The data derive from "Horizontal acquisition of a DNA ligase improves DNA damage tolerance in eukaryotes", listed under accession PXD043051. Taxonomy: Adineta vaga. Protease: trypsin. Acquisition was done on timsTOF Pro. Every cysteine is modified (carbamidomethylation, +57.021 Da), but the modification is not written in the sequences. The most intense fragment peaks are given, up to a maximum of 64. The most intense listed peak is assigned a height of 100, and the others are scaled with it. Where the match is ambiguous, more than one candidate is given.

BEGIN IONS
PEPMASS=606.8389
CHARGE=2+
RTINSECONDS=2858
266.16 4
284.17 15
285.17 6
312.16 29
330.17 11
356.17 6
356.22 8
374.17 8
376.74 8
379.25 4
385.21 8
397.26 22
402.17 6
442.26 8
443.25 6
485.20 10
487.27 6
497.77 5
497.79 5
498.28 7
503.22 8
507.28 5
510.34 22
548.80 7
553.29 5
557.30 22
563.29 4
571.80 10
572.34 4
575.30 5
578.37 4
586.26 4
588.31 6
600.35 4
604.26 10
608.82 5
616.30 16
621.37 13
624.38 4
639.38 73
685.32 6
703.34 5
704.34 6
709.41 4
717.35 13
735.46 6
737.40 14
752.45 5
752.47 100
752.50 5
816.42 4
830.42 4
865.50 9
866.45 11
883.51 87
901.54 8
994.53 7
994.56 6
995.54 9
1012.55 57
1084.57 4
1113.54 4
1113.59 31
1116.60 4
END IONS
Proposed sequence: VTEMLEILHK, probability 0.99
Monoisotopic mass: 1211.6584 Da | Error: +4.0 ppm | Measured neutral mass: 1211.663 Da
Ion assignments: y2 at 284.17, y3 at 397.26, y4 at 510.34, y5 at 639.38, y6 at 752.47, y6²⁺ at 376.74, y7 at 883.51, y7²⁺ at 442.26, y8 at 1012.55, y9²⁺ at 557.30, b3 at 330.17, b6 at 703.34, b7 at 816.42, y2-H2O at 266.16, y3-H2O at 379.25, y5-H2O at 621.37, y7-H2O at 865.50, y8-H2O at 994.53, y8-H2O²⁺ at 497.77, b3-H2O at 312.16, b6-H2O at 685.32, internal EML-H2O at 356.17, internal LEI at 356.22, internal EML at 374.17